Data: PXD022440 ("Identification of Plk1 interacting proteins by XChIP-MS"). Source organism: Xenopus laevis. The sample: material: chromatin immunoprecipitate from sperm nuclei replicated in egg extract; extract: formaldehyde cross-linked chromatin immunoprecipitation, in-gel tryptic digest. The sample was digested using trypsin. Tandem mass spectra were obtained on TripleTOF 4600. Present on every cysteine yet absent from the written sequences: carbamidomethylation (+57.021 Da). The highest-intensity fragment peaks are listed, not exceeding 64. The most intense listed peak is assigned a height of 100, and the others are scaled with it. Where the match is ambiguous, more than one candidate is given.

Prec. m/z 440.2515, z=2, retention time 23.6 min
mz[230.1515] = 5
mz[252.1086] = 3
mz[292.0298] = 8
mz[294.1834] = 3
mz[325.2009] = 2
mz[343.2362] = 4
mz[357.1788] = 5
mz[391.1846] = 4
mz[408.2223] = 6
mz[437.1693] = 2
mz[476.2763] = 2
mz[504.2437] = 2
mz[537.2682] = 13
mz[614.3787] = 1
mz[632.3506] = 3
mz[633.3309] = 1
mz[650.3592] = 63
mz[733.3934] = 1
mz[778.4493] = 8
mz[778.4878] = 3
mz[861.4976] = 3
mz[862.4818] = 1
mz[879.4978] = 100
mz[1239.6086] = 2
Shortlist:
1) TKIENFK (99%)
Calculated monoisotopic mass: 878.4862 Da | Share of listed intensity explained: 87% | Neutral mass: 878.488 Da
Fragment ions:
ion	m/z
b2	230.15
y2	294.18
b3	343.24
int IEN	357.18
y3	408.22
y4	537.27
y5-H2O	632.35
y5-NH3	633.33
y5	650.36
b6	733.39
y6	778.45
p	879.50